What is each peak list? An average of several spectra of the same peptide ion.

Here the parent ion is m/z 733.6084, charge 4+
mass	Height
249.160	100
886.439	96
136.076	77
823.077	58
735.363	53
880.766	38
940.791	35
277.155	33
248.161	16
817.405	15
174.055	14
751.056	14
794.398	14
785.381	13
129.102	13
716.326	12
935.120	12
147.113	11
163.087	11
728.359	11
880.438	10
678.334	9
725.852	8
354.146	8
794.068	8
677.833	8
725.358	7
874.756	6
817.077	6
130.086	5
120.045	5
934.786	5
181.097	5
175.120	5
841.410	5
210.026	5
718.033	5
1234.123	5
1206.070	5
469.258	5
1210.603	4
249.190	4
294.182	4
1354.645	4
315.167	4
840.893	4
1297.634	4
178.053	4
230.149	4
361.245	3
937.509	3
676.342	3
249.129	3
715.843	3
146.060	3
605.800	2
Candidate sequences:
#1 IYWSEVRIN(+0.98)AQN(+0.98)TGSSGEYREQITK 0.85
Chemical formula: C127H195N35O45 | Calculated mass: 2930.4046 Da
Annotated peaks: 129.102 = y1-H2O, 130.086 = y1-NH3, 136.076 = immonium Y, 147.113 = y1, 230.149 = y2-H2O, 248.161 = y2, 249.160 = a2, 277.155 = b2, 361.245 = y3, 469.258 = y7^2, 605.800 = y10^2, 677.833 = y12^2, 678.334 = y12^2 13C, 728.359 = y13^2, 840.893 = y15-H2O^2, 937.509 = y7, 1210.603 = y10, 1297.634 = y11, 1354.645 = y12

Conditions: The sample was obtained from Escherichia coli. Fragmentation method: HCD.